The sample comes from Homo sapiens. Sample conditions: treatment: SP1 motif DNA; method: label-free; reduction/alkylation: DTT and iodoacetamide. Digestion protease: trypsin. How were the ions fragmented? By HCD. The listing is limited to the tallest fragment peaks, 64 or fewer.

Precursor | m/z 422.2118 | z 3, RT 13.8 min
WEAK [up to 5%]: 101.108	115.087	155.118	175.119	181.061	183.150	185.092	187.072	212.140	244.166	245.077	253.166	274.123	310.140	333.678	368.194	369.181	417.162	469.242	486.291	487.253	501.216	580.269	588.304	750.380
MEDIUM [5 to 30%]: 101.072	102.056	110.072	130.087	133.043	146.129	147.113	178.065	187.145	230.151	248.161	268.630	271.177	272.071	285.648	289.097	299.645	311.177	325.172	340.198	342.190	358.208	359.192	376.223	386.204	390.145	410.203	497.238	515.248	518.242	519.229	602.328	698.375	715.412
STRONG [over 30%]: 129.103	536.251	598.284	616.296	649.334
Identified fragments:
101.072 immonium Q
101.108 a1
102.056 immonium E
129.103 y1-H2O
130.087 y1-NH3
133.043 immonium C(cam)
147.113 y1
185.092 b4-NH3++
187.072 internal-AD
230.151 y2-H2O
245.077 internal-DE
248.161 y2
253.166 b3-H2O
268.630 y4++
271.177 b3
274.123 internal-LC[Carbamidomethyl]
289.097 internal-C[Carbamidomethyl]Q
299.645 b6-H2O++
325.172 y5++
358.208 y3-H2O
359.192 y3-NH3
368.194 b4-H2O
369.181 b4-NH3
376.223 y3
386.204 b4
390.145 internal-C[Carbamidomethyl]QT
417.162 internal-ADET
487.253 a5
497.238 b5-H2O
515.248 b5
518.242 y4-H2O
519.229 y4-NH3
536.251 y4
588.304 a6
598.284 b6-H2O
616.296 b6
649.334 y5
750.380 y6
Likeliest peptide: KAADETLC[Carbamidomethyl]QTK
Chance of being right: 99%
Modifications: carbamidomethylation on C8
Molecular formula: C51H89N15O20S
Precursor error: +0.5 ppm
Bonds covered: 8 of 10
Residues whose order the peaks leave open: K1-A3